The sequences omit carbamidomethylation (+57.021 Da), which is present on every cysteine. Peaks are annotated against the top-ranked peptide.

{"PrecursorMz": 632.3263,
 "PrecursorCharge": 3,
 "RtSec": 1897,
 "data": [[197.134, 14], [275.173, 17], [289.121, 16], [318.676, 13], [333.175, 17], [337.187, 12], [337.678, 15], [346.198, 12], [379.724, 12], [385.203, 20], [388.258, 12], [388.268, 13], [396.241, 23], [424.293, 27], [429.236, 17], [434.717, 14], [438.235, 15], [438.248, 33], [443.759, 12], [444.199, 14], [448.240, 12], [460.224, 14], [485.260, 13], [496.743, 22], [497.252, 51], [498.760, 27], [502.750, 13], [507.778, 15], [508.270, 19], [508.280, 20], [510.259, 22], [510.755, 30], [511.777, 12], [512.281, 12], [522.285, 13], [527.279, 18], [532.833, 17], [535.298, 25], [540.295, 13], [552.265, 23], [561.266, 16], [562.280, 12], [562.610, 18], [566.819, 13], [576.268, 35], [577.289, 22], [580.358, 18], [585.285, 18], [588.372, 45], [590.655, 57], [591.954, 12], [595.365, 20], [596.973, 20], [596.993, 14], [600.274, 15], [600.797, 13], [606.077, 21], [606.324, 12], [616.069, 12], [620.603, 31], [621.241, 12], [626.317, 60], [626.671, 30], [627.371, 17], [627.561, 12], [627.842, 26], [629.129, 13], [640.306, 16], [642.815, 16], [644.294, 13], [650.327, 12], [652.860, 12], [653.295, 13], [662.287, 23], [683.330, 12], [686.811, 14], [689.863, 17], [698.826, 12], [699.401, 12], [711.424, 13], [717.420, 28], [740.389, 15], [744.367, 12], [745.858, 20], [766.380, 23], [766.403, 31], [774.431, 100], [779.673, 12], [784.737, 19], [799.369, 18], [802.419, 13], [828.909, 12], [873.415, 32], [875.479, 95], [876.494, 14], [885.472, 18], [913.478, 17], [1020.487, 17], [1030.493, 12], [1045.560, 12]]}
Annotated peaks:
  275.17 y2
  388.26 y3
  429.24 y8-H2O 2+
  438.25 y8 2+
  511.78 y9 2+
  512.28 y9 2+ 13C
  540.30 y10 2+
  552.27 b10-H2O 2+
  561.27 b10 2+
  588.37 y5
  626.32 precursor-H2O 3+
  699.40 y6-H2O
  717.42 y6
  745.86 b14-NH3 2+
  774.43 y7
  799.37 b7-NH3
  873.42 b8
  875.48 y8
  1020.49 b9
Assignment: KP(ox)VVCSEGFTGETVIQK, probability 50%; or other, probability 50%

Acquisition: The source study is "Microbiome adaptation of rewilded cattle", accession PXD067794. The sample derives from Bos taurus. The sample: material: feces; setting: rewilded free-ranging herd, forest and coastal foraging; extract: microbial cell protein, in-gel tryptic digest. Proteins were digested with trypsin. Data acquired on timsTOF Pro.